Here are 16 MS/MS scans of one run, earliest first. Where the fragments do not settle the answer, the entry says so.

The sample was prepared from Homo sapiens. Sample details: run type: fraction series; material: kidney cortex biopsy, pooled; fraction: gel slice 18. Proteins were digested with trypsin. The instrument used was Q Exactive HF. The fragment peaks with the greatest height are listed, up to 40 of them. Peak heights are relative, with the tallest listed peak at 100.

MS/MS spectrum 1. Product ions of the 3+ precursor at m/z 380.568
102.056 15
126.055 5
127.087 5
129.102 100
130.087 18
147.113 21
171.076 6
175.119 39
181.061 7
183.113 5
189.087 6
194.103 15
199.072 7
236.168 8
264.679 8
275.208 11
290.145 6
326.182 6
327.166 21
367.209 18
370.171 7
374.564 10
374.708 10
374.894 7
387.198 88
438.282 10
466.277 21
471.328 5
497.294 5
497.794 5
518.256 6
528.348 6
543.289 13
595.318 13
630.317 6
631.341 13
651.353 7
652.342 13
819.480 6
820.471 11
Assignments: {"y1 +K": 147.11, "y2 +K": 275.21, "y4 +PV": 471.33, "y4++": 236.17, "y5 +G": 528.35, "y5++": 264.68, "b9++": 497.29, "y1-H2O": 129.10, "y1-NH3": 130.09, "b3-NH3": 367.21, "b4-NH3": 466.28, "b5-NH3": 595.32, "b6-H2O": 651.35, "b6-NH3": 652.34, "b6-H2O++": 326.18, "b7-H2O++": 374.71, "precursor-H2O+++": 374.56, "precursor-NH3+++": 374.89, "immonium E": 102.06, "b9++ M+1": 497.79}
ID: QVRVEGPVKK
Conf.: highly likely, 90%
Next best: -
Explained intensity: 52%
Backbone bonds with an ion: 4 of 9
Protein: Pyridoxine-5'-phosphate oxidase (PNPO, Q9NVS9)
Protein's organism: Homo sapiens

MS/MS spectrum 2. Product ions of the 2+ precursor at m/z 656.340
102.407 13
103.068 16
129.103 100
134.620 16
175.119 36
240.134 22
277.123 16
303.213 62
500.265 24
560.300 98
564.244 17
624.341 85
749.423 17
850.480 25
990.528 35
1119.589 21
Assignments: {"y1 +R": 175.12, "y2 +K": 303.21, "y6": 749.42, "y7 +T": 850.48, "b2-H2O": 240.13, "precursor-CH4SO++": 624.34}
ID: KEGM(ox)TAFVEKR
Conf.: highly likely, 90%
Next best: -
Explained intensity: 41%
Backbone bonds with an ion: 4 of 10
Protein: Enoyl-CoA hydratase, mitochondrial (ECHS1, P30084)
Protein's organism: Homo sapiens

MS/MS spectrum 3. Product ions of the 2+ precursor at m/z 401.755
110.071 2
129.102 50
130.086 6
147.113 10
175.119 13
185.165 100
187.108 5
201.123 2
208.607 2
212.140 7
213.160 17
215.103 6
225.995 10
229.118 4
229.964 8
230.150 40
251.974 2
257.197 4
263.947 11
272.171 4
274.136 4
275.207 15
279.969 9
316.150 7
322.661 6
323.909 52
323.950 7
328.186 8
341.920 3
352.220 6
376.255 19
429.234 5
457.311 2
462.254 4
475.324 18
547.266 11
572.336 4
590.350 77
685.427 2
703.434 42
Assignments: {"y1 +K": 147.11, "y2 +K": 275.21, "y3 +T": 376.26, "y4 +V": 475.32, "y5 +D": 590.35, "y6 +L": 703.43, "y6++": 352.22, "b2 +VL": 213.16, "b3 +D": 328.19, "y1-H2O": 129.10, "y1-NH3": 130.09, "y2-H2O": 257.20, "y4-H2O": 457.31, "y5-H2O": 572.34, "y6-H2O": 685.43, "a2": 185.17, "int. DV-CO": 187.11, "int. VT": 201.12, "int. TK-H2O": 212.14, "int. DV": 215.10, "int. LD": 229.12, "int. TK": 230.15, "int. DVT": 316.15, "int. LDVT": 429.23}
ID: VLDVTKK
Conf.: almost certain, 99%
Next best: -
Explained intensity: 76%
Backbone bonds with an ion: 6 of 6

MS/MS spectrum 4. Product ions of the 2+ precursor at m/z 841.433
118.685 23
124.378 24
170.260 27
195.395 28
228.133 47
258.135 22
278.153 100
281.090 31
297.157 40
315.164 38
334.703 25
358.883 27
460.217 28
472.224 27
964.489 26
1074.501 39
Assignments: {"y2 +MK": 278.15, "b2 +LN": 228.13, "b3 +S": 315.16, "b3-H2O": 297.16, "b4-H2O": 460.22}
ID: LNSYIQGKNEKEMK
Conf.: about even, 60%
Next best: -

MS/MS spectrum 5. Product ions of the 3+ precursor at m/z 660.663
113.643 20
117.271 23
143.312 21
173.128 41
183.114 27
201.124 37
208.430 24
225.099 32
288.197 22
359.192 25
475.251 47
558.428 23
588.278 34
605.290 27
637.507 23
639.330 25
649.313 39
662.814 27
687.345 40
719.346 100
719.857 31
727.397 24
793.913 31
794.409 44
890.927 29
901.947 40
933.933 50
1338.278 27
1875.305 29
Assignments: {"y5": 475.25, "y7 +SS": 649.31, "y11++": 605.29, "y12++ +D": 662.81, "y13++ +I": 719.35, "y17++": 933.93, "b2 +LS": 201.12, "y17-CH4SO++": 901.95, "b2-H2O": 183.11, "b6-NH3": 639.33, "a2": 173.13}
ID: LSENVIDRM(ox)KESSPSGSK
Conf.: highly likely, 90%
Next best: -
Explained intensity: 48%
Backbone bonds with an ion: 7 of 17
Protein: MICOS complex subunit MIC19 (CHCHD3, Q9NX63)
Protein's organism: Homo sapiens

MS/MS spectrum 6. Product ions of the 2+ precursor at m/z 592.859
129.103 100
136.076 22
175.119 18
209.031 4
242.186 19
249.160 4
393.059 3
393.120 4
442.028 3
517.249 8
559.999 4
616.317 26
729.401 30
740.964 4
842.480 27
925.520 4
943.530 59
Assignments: {"y1 +R": 175.12, "y4 +NNN": 517.25, "y5 +V": 616.32, "y6 +L": 729.40, "y7 +L": 842.48, "y8 +T": 943.53, "b2 +LK": 242.19, "y8-H2O": 925.52}
ID: LKTLLVNNNR
Conf.: almost certain, 99%
Next best: -
Explained intensity: 56%
Backbone bonds with an ion: 6 of 9
Protein: U2 small nuclear ribonucleoprotein A' (SNRPA1, P09661)
Protein's organism: Homo sapiens

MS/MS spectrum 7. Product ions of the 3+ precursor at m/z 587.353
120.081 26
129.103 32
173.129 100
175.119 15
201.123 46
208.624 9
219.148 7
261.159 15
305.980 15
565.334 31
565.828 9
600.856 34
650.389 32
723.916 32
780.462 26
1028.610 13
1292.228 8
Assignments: {"y1 +R": 175.12, "y10": 1028.61, "y11++ +T": 565.33, "y12++ +A": 600.86, "y13++ +V": 650.39, "y14++ +F": 723.92, "y15++ +I": 780.46, "b2 +TV": 201.12, "a2": 173.13, "int. IF": 261.16, "immonium F": 120.08}
ID: TVIFVATGEGKAAVLKR
Conf.: highly likely, 90%
Next best: -
Explained intensity: 82%
Backbone bonds with an ion: 7 of 16
Protein: 6-phosphogluconolactonase (PGLS, O95336)
Protein's organism: Homo sapiens

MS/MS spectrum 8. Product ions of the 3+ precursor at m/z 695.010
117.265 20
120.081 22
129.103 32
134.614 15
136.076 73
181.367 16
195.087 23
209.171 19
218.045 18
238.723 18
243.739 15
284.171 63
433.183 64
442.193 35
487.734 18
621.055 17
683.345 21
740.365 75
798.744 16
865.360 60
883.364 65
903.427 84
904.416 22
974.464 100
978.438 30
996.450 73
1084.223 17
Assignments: {"y2 +HK": 284.17, "y6": 683.35, "y7 +G": 740.37, "y8 +Y": 903.43, "y9 +A": 974.46, "y9++": 487.73, "b2 +GH": 195.09, "b8": 883.36, "b8++": 442.19, "b9 +L": 996.45, "y1-H2O": 129.10, "b8-H2O": 865.36, "b8-H2O++": 433.18, "b9-H2O": 978.44, "immonium Y": 136.08}
ID: GHVEC(cam)VNSLIAYGGNIDHK
Conf.: highly likely, 90%
Next best: -
Explained intensity: 79%
Backbone bonds with an ion: 8 of 18
Protein: Ankyrin repeat and SOCS box protein 9 (ASB9, Q96DX5)
Protein's organism: Homo sapiens

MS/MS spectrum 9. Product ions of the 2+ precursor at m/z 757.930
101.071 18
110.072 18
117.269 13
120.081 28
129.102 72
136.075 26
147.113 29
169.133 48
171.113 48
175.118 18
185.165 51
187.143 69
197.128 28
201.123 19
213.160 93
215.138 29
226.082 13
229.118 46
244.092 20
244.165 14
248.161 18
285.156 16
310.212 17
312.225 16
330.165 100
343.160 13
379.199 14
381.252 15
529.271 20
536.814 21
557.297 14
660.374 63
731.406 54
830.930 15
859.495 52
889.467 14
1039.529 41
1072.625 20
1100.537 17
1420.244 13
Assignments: {"y1 +K": 147.11, "y2 +T": 248.16, "y3 +M": 379.20, "y6 +PAL": 660.37, "y7 +A": 731.41, "y8 +K": 859.50, "y10 +NV": 1072.63, "y10++": 536.81, "b2 +TL": 215.14, "b3 +D": 330.17, "b5 +IN": 557.30, "y1-H2O": 129.10, "b2-H2O": 197.13, "a2": 187.14, "int. LD-CO": 201.12, "int. LD": 229.12, "int. DIN": 343.16}
ID: TLDINVKAPALMTK
Conf.: highly likely, 90%
Next best: -
Explained intensity: 53%
Backbone bonds with an ion: 10 of 13

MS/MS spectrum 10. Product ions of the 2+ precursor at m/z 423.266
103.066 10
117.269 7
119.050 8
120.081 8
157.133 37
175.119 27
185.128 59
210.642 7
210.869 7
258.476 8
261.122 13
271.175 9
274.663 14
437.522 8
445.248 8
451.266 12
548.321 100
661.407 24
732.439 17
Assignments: {"y1 +R": 175.12, "y3 +YL": 451.27, "y4 +P": 548.32, "y4++": 274.66, "y5 +L": 661.41, "y6 +A": 732.44, "b2 +LA": 185.13, "y2-NH3": 271.18, "a2": 157.13, "int. PY": 261.12, "int. ALPY": 445.25}
ID: LALPYLR
Conf.: almost certain, 99%
Next best: -
Explained intensity: 84%
Backbone bonds with an ion: 5 of 6
Protein: L-fucose dehydrogenase (HSD17B14, Q9BPX1)
Protein's organism: Homo sapiens

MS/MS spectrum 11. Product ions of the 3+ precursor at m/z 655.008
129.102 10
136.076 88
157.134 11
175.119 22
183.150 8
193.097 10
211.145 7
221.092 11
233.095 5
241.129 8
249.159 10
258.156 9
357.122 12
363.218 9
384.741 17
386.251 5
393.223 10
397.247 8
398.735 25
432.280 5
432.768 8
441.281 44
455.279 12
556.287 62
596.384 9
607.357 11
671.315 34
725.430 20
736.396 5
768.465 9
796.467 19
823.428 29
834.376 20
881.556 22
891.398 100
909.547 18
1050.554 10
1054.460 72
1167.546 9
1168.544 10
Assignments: {"y1 +R": 175.12, "y3 +FA": 393.22, "y4 +Y": 556.29, "y5 +D": 671.32, "y6 +Y": 834.38, "y7 +G": 891.40, "y8 +Y": 1054.46, "y9 +L": 1167.55, "b2 +TR": 258.16, "b3 +K": 386.25, "b5 +PL": 596.38, "b6 +E": 725.43, "b6++": 363.22, "b7 +A": 796.47, "b7++": 398.74, "b8 +L": 909.55, "b8++": 455.28, "b2-NH3": 241.13, "a8": 881.56, "int. PL-CO": 183.15, "int. YG-CO": 193.10, "int. PL": 211.15, "int. YG": 221.09, "immonium Y": 136.08, "y9 M+1": 1168.54}
ID: TRKPLEALYGYDYFAR
Conf.: almost certain, 99%
Next best: -
Explained intensity: 76%
Backbone bonds with an ion: 12 of 15
Protein: Serine hydrolase BPHL (BPHL, Q86WA6)
Protein's organism: Homo sapiens

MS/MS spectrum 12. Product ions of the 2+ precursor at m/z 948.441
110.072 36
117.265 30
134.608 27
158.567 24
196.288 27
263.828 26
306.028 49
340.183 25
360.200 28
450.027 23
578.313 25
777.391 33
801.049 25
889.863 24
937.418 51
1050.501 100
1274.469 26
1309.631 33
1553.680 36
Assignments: {"y3 +GQR": 360.20, "y5 +AF": 578.31, "y7 +AQ": 777.39, "y8 +C(cam)": 937.42, "y9 +L": 1050.50, "y11 +C(cam)V": 1309.63, "y13 +DE": 1553.68}
ID: GVSVDEC(cam)VLC(cam)AQAFGQR
Conf.: highly likely, 90%
Next best: -
Explained intensity: 47%
Backbone bonds with an ion: 7 of 16
Protein: Formimidoyltransferase-cyclodeaminase (FTCD, O95954)
Protein's organism: Homo sapiens

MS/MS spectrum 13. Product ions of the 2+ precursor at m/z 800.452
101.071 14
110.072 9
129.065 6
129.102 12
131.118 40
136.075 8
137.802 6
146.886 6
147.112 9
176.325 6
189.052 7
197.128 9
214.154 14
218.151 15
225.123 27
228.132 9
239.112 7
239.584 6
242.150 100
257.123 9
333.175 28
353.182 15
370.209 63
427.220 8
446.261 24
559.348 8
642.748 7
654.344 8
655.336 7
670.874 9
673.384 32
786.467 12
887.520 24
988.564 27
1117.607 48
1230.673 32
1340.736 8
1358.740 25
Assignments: {"y1 +K": 147.11, "y2 +A": 218.15, "y3 +D": 333.18, "y4 +L": 446.26, "y5 +I": 559.35, "y6 +N": 673.38, "y7 +L": 786.47, "y8 +T": 887.52, "y9 +T": 988.56, "y10 +E": 1117.61, "y11 +I": 1230.67, "y12 +Q": 1358.74, "b2 +IQ": 242.15, "b3 +Q": 370.21, "y1-H2O": 129.10, "y12-H2O": 1340.74, "y12-H2O++": 670.87, "b2-NH3": 225.12, "b3-NH3": 353.18, "a2": 214.15, "int. LN": 228.13, "int. QQ": 257.12, "immonium Q": 101.07}
ID: IQQIETTLNILDAK
Conf.: almost certain, 99%
Next best: -
Explained intensity: 80%
Backbone bonds with an ion: 12 of 13
Protein: WASH complex subunit 3 (WASHC3, Q9Y3C0)
Protein's organism: Homo sapiens

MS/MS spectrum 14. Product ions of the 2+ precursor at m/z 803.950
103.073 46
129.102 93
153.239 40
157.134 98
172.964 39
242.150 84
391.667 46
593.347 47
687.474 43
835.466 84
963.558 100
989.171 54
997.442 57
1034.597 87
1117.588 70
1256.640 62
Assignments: {"y7": 835.47, "y8 +K": 963.56, "y9 +A": 1034.60, "b3 +AIG": 242.15, "a2": 157.13}
ID: AIGMSLAKELIFSAR
Conf.: highly likely, 90%
Next best: -
Explained intensity: 43%
Backbone bonds with an ion: 4 of 14
Protein: Methylglutaconyl-CoA hydratase, mitochondrial (AUH, Q13825)
Protein's organism: Homo sapiens

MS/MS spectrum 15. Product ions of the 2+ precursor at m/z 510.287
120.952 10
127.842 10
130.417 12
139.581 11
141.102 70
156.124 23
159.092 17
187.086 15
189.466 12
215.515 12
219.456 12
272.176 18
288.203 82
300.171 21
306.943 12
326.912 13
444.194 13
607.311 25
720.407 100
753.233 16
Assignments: {"y2 +LR": 288.20, "y5 +GFD": 607.31, "y6 +L": 720.41, "b2 +LW": 300.17, "a2": 272.18, "immonium W": 159.09}
ID: LWLGFDLR
Conf.: highly likely, 90%
Next best: -
Explained intensity: 52%
Backbone bonds with an ion: 3 of 7
Protein: Glutathione hydrolase 5 proenzyme (GGT5, P36269)
Protein's organism: Homo sapiens

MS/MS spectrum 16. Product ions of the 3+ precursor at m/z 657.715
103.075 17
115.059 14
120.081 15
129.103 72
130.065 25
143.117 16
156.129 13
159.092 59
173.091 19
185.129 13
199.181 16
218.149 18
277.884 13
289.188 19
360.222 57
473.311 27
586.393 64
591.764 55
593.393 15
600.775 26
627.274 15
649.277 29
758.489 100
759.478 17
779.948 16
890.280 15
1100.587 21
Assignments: {"y2 +AK": 218.15, "y3 +A": 289.19, "y4 +A": 360.22, "y5 +I": 473.31, "y6 +L": 586.39, "y8 +TA": 758.49, "b11": 1100.59, "y1-H2O": 129.10, "int. TA": 173.09, "int. AL": 185.13, "immonium W": 159.09}
ID: KVSLLGWSDGGITALIAAAK
Conf.: highly likely, 90%
Next best: -
Explained intensity: 60%
Backbone bonds with an ion: 7 of 19
Protein: Serine hydrolase BPHL (BPHL, Q86WA6)
Protein's organism: Homo sapiens